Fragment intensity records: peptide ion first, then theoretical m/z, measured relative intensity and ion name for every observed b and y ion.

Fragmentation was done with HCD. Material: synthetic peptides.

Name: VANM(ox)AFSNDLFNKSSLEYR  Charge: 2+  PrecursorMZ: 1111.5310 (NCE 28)
754.373 : 100 <y6>
1026.478 : 100 <y17²⁺>
338.182 : 67 <y2>
996.511 : 67 <y8>
1143.579 : 67 <y9>
1256.663 : 67 <y10>
1572.765 : 67 <y13>
467.225 : 33 <y3>
503.228 : 33 <b5>
667.341 : 33 <y5>
966.399 : 33 <b9>
969.457 : 33 <y16²⁺>

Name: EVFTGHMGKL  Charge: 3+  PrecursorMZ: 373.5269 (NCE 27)
372.197 : 100 <y7²⁺>
445.731 : 74 <y8²⁺>
321.673 : 43 <y6²⁺>
642.339 : 33 <y6>
132.102 : 30 <y1>
293.163 : 26 <y5²⁺>
448.259 : 24 <y4>
743.387 : 21 <y7>
317.218 : 11 <y3>
585.318 : 8 <y5>
260.197 : 7 <y2>
229.118 : 5 <b2>
890.455 : 2 <y8>

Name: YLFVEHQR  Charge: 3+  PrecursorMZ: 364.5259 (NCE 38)
569.279 : 100 <y4>
440.236 : 77 <y3>
175.119 : 59 <y1>
668.347 : 58 <y5>
303.178 : 38 <y2>
220.622 : 25 <y3²⁺>
815.416 : 17 <y6>
334.677 : 9 <y5²⁺>
277.155 : 5 <b2>
285.143 : 4 <y4²⁺>
408.212 : 2 <y6²⁺>
652.334 : 2 <b5>

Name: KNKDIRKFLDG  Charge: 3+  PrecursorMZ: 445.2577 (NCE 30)
424.753 : 100 <y7²⁺>
603.336 : 22 <y10²⁺>
486.267 : 17 <b4>
191.066 : 15 <y2>
572.353 : 7 <b9²⁺>
243.145 : 5 <b2>
451.219 : 5 <y4>
515.811 : 4 <b8²⁺>
546.314 : 4 <y9²⁺>
482.267 : 3 <y8²⁺>
371.240 : 2 <b3>
629.867 : 2 <b10²⁺>
848.499 : 2 <y7>
963.526 : 2 <y8>
304.150 : 1 <y3>

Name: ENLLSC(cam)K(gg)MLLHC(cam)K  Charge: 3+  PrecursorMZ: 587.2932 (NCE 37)
307.143 : 100 <y2>
444.202 : 90 <y3>
801.411 : 53 <y6>
557.286 : 48 <y4>
244.093 : 43 <b2>
670.370 : 43 <y5>
645.809 : 32 <y9²⁺>
1043.549 : 21 <y7>
602.297 : 19 <b9²⁺>
147.113 : 16 <y1>
702.351 : 13 <y10²⁺>
357.177 : 11 <b3>
522.278 : 11 <y7²⁺>
1290.612 : 10 <y9>
1203.586 : 6 <b9>
470.261 : 3 <b4>
758.893 : 2 <y11²⁺>
222.605 : 1 <y3²⁺>

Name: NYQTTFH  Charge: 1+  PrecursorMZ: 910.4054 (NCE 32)
156.077 : 100 <y1>
303.145 : 59 <y2>
406.172 : 52 <b3>
505.241 : 41 <y4>
404.193 : 34 <y3>
278.114 : 27 <b2>
507.220 : 16 <b4>
633.299 : 9 <y5>

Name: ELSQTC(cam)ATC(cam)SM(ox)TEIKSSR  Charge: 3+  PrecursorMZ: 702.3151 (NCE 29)
824.360 : 100 <y14²⁺>
693.821 : 86 <y12²⁺>
658.303 : 76 <y11²⁺>
773.837 : 76 <y13²⁺>
931.906 : 68 <y16²⁺>
607.779 : 30 <y10²⁺>
477.278 : 24 <y4>
888.390 : 24 <y15²⁺>
243.134 : 22 <b2>
349.183 : 17 <y3>
590.362 : 17 <y5>
1315.598 : 13 <y11>
1054.520 : 11 <y9>
262.151 : 10 <y2>
1214.550 : 10 <y10>
527.763 : 9 <y9²⁺>
175.119 : 7 <y1>
458.225 : 7 <b4>
820.452 : 7 <y7>

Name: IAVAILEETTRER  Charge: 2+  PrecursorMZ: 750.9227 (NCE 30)
175.119 : 100 <y1>
355.234 : 100 <b4>
185.128 : 50 <b2>
284.197 : 50 <b3>
1326.726 : 50 <b12>

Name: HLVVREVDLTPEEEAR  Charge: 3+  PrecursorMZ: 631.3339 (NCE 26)
821.426 : 100 <y14²⁺>
730.337 : 60 <y6>
877.968 : 57 <y15²⁺>
581.833 : 52 <b10²⁺>
251.150 : 43 <b2>
365.672 : 36 <y6²⁺>
474.767 : 31 <b8²⁺>
531.309 : 19 <b9²⁺>
246.156 : 16 <y2>
771.892 : 15 <y13²⁺>
944.468 : 14 <y8>
1162.658 : 12 <b10>
831.384 : 10 <y7>
823.923 : 8 <b14²⁺>
416.196 : 6 <y7²⁺>
504.241 : 6 <y4>
417.253 : 5 <b7²⁺>
1061.610 : 5 <b9>
350.219 : 4 <b3>
633.284 : 4 <y5>
759.402 : 4 <b13²⁺>
948.526 : 4 <b8>
1059.495 : 4 <y9>
175.119 : 3 <y1>
694.880 : 3 <b12²⁺>
722.357 : 2 <y12²⁺>
375.199 : 1 <y3>

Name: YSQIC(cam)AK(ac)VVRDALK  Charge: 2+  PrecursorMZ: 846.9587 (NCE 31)
1201.672 : 100 <y10>
1041.641 : 49 <y9>
1314.756 : 35 <y11>
147.113 : 31 <y1>
379.161 : 31 <b3>
800.499 : 28 <y7>
970.604 : 27 <y8>
765.427 : 25 <y13²⁺>
721.911 : 24 <y12²⁺>
602.362 : 20 <y5>
701.430 : 20 <y6>
657.882 : 17 <y11²⁺>
1362.683 : 17 <b11>
1433.721 : 14 <b12>
601.340 : 13 <y10²⁺>
492.245 : 12 <b4>
1546.805 : 12 <b13>
260.197 : 11 <y2>
331.234 : 6 <y3>
1247.656 : 5 <b10>
251.103 : 4 <b2>
717.364 : 4 <b12²⁺>
1442.815 : 4 <y12>

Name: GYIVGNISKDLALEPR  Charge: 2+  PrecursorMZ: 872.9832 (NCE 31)
1312.722 : 100 <y12>
1028.573 : 84 <y9>
272.172 : 79 <y2>
334.176 : 62 <b3>
706.399 : 48 <y13²⁺>
221.092 : 41 <b2>
1411.790 : 40 <y13>
698.420 : 39 <y6>
813.446 : 33 <y7>
656.865 : 30 <y12²⁺>
1141.658 : 28 <y10>
941.541 : 20 <y8>
1255.700 : 20 <y11>
762.941 : 19 <y14²⁺>
175.119 : 16 <y1>
585.336 : 16 <y5>
401.214 : 12 <y3>
628.354 : 11 <y11²⁺>
717.393 : 8 <b7>
433.245 : 7 <b4>
514.298 : 7 <y4>
604.309 : 5 <b6>
844.473 : 5 <y15²⁺>
1473.795 : 5 <b14>
571.332 : 4 <y10²⁺>
804.425 : 4 <b8>
1524.874 : 4 <y14>
490.266 : 3 <b5>